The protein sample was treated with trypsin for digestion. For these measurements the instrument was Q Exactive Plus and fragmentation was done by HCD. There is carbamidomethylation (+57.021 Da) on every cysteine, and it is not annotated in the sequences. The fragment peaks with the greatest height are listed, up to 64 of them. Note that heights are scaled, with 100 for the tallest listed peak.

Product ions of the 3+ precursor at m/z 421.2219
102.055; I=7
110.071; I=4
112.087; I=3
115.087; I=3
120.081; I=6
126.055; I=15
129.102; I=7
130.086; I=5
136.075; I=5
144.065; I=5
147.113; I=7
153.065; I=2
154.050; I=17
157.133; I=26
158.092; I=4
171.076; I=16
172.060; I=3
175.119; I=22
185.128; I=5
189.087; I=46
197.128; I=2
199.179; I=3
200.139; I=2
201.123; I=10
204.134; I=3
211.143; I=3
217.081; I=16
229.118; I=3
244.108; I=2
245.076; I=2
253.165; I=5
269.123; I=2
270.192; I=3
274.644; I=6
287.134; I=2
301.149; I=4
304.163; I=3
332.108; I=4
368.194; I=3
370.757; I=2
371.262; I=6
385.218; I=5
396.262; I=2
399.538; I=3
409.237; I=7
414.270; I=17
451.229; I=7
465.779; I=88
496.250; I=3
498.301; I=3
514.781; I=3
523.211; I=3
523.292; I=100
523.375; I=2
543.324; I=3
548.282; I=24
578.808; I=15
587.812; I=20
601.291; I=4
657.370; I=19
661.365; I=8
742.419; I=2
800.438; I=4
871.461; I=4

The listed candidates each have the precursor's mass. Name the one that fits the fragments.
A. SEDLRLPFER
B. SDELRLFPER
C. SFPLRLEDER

A
Matching b and y ions: 14 for A, 11 for B and 3 for C.

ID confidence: near certain
What each peak is: 102.06 = imm E, 112.09 = imm R-17, 120.08 = imm F, 158.09 = y1-17, 175.12 = y1, 189.09 = a2, 201.12 = int DL-28, 211.14 = int LP, 217.08 = b2, 229.12 = int DL, 245.08 = int ED, 270.19 = int LR, 274.64 = y4^2, 287.13 = y2-17, 301.15 = b5^2, 304.16 = y2, 332.11 = b3, 385.22 = int DLR, 409.24 = y6^2, 451.23 = y3, 465.78 = y7^2, 498.30 = int DLRL, 514.78 = y8-17^2, 523.29 = y8^2, 548.28 = y4, 578.81 = y9-18^2, 587.81 = y9^2, 601.29 = b5, 661.37 = y5, 800.44 = y6-17